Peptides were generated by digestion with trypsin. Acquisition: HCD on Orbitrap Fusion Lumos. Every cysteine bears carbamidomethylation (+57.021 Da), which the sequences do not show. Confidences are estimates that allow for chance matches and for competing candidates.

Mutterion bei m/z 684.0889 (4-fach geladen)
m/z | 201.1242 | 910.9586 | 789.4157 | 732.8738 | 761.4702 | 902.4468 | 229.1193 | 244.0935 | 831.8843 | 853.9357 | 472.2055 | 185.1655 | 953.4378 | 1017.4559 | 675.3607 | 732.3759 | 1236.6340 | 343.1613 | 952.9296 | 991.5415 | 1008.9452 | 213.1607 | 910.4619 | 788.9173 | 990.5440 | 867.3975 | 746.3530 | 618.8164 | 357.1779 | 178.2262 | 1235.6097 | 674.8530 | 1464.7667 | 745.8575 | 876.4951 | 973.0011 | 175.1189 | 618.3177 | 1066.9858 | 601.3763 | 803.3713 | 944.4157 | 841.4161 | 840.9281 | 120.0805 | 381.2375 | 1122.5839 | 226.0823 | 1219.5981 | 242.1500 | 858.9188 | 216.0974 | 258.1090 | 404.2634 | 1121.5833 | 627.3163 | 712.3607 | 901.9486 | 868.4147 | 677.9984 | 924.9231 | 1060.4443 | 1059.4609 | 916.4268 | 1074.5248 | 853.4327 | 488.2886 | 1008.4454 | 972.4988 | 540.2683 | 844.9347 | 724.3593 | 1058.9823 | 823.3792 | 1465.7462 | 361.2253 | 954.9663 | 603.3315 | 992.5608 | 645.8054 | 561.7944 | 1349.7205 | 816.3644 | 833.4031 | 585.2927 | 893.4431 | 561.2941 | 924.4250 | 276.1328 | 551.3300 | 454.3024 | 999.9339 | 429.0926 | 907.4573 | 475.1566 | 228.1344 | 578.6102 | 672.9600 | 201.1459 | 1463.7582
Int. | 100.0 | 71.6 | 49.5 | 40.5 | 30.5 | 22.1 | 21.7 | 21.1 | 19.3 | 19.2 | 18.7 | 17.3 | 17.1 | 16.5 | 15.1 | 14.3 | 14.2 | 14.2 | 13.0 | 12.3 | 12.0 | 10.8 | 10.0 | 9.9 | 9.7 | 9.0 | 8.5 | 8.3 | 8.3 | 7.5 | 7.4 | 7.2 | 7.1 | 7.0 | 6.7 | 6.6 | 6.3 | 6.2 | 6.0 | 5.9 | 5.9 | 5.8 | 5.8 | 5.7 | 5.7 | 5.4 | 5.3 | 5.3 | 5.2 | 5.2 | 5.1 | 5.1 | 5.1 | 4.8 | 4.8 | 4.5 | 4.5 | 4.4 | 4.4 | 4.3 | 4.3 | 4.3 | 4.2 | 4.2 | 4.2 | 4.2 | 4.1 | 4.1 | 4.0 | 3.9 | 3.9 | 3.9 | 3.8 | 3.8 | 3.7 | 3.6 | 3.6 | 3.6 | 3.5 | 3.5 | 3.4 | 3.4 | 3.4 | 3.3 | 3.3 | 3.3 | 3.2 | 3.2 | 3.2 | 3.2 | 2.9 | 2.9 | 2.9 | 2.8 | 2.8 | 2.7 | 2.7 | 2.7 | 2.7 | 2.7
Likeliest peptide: LVLGAFVEGNAGDSLTDHGNHFFSTK [probable]
Modifications: none | Theoretical neutral mass: 2732.3194 Da | Intensity explained: 20% | Backbone bonds with an ion: 12 of 25 | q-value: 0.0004 | Residues the ladder does not order: L1-V2, L3-A5, S14-L15, T16-D17, H18-K26
Assigned peaks:
| m/z | ion |
|---|---|
| 120.08 | F immonium |
| 185.17 | a2 |
| 213.16 | b2 |
| 454.30 | b5 |
| 578.61 | y16³⁺ |
| 601.38 | b6 |
| 645.81 | y11²⁺ |
| 745.86 | y13²⁺ |
| 746.35 | y13²⁺ 13C |
| 803.37 | y14²⁺ |
| 823.38 | y15-NH3²⁺ |
| 831.88 | y15²⁺ |
| 867.40 | y16²⁺ |
| 924.43 | y17²⁺ |
| 924.92 | y17²⁺ 13C |
| 944.42 | y18-NH3²⁺ |
| 952.93 | y18²⁺ |
| 953.44 | y18²⁺ 13C |
| 1008.45 | y19-H2O²⁺ |
| 1008.95 | y19-NH3²⁺ |
| 1017.46 | y19²⁺ |
| 1066.99 | y20²⁺ |
| 1074.52 | y9 |